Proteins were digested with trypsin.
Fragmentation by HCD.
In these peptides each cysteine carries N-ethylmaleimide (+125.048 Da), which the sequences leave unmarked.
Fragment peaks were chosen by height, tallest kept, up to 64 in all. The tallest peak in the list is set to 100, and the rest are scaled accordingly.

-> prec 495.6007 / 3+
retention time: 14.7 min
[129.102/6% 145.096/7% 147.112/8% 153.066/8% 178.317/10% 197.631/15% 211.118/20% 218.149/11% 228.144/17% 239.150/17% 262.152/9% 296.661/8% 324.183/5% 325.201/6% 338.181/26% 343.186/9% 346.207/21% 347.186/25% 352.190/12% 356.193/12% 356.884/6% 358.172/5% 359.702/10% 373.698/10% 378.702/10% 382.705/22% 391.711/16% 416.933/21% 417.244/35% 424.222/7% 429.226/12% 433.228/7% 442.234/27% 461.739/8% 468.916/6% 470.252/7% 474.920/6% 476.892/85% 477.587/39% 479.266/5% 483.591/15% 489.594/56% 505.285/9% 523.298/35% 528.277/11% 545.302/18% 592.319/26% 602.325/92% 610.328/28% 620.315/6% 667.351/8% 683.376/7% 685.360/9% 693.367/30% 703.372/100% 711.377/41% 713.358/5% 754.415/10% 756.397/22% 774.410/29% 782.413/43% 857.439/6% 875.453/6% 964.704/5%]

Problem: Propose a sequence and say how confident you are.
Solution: ARPPTSTATGQAGAAK, firm, 99%

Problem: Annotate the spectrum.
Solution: 147.11: y1+ | 218.15: y2+ | 145.10: y3++ | 346.21: y4+ | 417.24: y5+ | 545.30: y6+ | 602.33: y7+ | 703.37: y8+ | 352.19: y8++ | 774.41: y9+ | 875.45: y10+ | 228.14: b2+ | 325.20: b3+ | 523.30: b5+ | 262.15: b5++ | 610.33: b6+ | 711.38: b7+ | 356.19: b7++ | 782.41: b8+ | 391.71: b8++ | 442.23: b9++ | 129.10: y1-H2O+ | 528.28: y6-NH3+ | 685.36: y8-H2O+ | 343.19: y8-H2O++ | 756.40: y9-H2O+ | 378.70: y9-H2O++ | 857.44: y10-H2O+ | 429.23: y10-H2O++ | 620.32: y14-H2O++ | 211.12: b2-NH3+ | 505.29: b5-H2O+ | 592.32: b6-H2O+ | 296.66: b6-H2O++ | 693.37: b7-H2O+ | 347.19: b7-H2O++ | 382.71: b8-H2O++ | 433.23: b9-H2O++ | 461.74: b10-H2O++ | 754.42: a8+ | 489.59: parent-H2O+++ | 358.17: internal ATGQ

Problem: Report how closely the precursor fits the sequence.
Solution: Using the theoretical m/z of 495.5987, one obtains an error of +4.0 ppm.

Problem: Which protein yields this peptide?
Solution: BY PROTMAP: gi|647397490|emb|CDR40527.1| RHTO0S05e04566g1_1 [Rhodosporidium toruloides] (FGENESH: predicted gene_6.354, A0A0K3CK21, Rhodotorula toruloides), residues 597 to 612.

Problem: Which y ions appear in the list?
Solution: y1, y2, y3, y4, y5, y6, y7, y8, y9 and y10.

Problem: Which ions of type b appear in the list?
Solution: b2, b3, b5, b6, b7, b8 and b9.